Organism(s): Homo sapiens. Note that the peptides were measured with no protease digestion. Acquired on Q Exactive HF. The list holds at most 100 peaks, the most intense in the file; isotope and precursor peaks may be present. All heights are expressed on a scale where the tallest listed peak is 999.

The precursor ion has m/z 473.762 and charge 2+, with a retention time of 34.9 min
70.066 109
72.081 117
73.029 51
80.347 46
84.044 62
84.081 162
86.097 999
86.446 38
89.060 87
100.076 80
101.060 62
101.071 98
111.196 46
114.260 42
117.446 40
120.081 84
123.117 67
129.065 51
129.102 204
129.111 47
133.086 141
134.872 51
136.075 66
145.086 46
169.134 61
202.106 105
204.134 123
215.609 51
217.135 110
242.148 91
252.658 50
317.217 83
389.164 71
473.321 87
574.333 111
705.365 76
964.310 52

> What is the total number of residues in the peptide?
9 amino acid residues.

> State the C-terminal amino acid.
Lysine, written K.

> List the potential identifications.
{"GALMWALGK": "98%"}

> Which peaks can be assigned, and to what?
84.081 → imm K-NH3
86.097 → imm L/I
101.071 → a2
129.065 → b2
129.102 → y1-H2O
204.134 → y2
242.148 → b3
317.217 → y3
389.164 → int(MWA)
574.333 → y5
705.365 → y6

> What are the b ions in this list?
b2 and b3.

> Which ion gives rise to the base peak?
The peak at m/z 86.097 comes from imm L/I, that is, the immonium ion of leucine or isoleucine.